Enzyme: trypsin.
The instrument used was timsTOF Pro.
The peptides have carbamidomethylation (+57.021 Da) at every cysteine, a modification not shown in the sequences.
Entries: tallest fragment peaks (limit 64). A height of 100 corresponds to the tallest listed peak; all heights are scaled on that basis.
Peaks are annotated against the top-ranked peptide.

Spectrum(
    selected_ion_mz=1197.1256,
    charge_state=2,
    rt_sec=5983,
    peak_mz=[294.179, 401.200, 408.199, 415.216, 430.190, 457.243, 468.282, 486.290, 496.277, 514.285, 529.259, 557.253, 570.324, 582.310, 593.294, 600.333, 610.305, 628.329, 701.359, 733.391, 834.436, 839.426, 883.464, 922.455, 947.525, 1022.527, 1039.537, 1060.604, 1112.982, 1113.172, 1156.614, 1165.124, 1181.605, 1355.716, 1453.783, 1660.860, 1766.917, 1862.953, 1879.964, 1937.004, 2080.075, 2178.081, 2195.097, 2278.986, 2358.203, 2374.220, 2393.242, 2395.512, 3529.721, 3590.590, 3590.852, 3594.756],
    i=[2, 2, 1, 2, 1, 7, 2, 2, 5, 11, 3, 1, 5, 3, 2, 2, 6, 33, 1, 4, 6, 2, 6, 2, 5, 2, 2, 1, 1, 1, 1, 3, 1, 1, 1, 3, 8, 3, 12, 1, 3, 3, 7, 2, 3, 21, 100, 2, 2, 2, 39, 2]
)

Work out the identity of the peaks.
294.18 [y2 +FK] | 457.24 [y3 +Y] | 570.32 [y4 +I] | 733.39 [y5 +Y] | 834.44 [y6 +T] | 947.53 [y7 +L] | 1060.60 [y8 +L] | 1453.78 [y11 +VM[+15.9949]F] | 883.46 [y14^2 +PNT] | 1879.96 [y15 +N] | 2080.08 [y17 +SL] | 2195.10 [y18 +D] | 401.20 [b4] | 514.29 [b5 +L] | 628.33 [b6 +N] | 839.43 [b8 +PN] | 1039.54 [b10 +TV] | 1660.86 [b15] | 1937.00 [b17 +YI] | 1862.95 [y15-NH3] | 2178.08 [y18-NH3] | 496.28 [b5-H2O] | 922.46 [b9-H2O] | 486.29 [a5] | 600.33 [a6] | 1165.12 [precursor-CH4SO^2] | 2393.24 [precursor] | 415.22 [internal-VDSL] | 430.19 [internal-DSLN]

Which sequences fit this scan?
- VVDSLNPNTVM[+15.9949]FLLTYIYFK - 99%

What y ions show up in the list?
y2, y3, y4, y5, y6, y7, y8, y11, y14, y15, y17 and y18.

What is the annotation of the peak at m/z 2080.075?
The ion y17 gives the peak at m/z 2080.075; it corresponds to the last 17 residues (SLNPNTVMFLLTYIYFK), charge 1+.

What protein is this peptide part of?
Thyroxine-binding globulin (LOC109063184, A0A8C1XCG6, Cyprinus carpio), residues 181 to 200.